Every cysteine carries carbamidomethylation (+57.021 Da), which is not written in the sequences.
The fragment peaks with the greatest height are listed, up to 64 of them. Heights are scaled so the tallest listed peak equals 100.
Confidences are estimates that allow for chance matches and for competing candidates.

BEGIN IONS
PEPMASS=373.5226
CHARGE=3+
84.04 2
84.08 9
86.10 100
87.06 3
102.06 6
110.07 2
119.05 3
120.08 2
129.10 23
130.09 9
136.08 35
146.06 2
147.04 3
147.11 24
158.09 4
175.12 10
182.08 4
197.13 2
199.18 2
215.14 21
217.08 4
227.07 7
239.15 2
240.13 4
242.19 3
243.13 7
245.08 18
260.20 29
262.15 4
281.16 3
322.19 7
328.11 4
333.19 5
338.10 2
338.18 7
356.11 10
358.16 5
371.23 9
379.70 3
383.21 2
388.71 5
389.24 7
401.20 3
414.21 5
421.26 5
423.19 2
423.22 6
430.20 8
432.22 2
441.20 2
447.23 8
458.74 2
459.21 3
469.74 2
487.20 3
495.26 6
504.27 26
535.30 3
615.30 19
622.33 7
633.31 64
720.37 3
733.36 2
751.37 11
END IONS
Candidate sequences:
  [Acetyl]-SN[Deamidated]IKEN[Deamidated]EIK, very strong, 99%
Mods: acetylation on the N-terminus, deamidation on N2 and deamidation on N6
Formula: C47H79N11O20
Calculated monoisotopic mass: 1117.5503 Da
Precursor error: -3.9 ppm
Intensity explained: 66%
Backbone bonds with an ion: 8 of 8
Neutral mass: 1117.546 Da
Order not fixed by the main ion series: none
Assignments:
84.04: imm E-H2O
84.08: imm K-NH3
86.10: imm L/I
102.06: a1
129.10: y1-H2O
130.09: y1-NH3
147.11: y1
215.14: int(EI-CO)
217.08: a2
227.07: b2-H2O
242.19: y2-H2O
243.13: int(EI)
245.08: b2
260.20: y2
358.16: b3
371.23: y3-H2O
389.24: y3
487.20: int(EN[Deamidated]EI)
495.26: y8++
504.27: y4
615.30: b5
633.31: y5

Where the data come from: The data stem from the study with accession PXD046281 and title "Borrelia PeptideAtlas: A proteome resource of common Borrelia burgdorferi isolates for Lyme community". Sample origin: Borreliella burgdorferi. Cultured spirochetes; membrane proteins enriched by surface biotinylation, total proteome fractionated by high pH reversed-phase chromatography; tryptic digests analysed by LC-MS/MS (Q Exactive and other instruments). Sample conditions: run type: fraction series; strain: B31-5A4; extract: total proteome, high pH reversed-phase fractionation; fraction: fraction 4.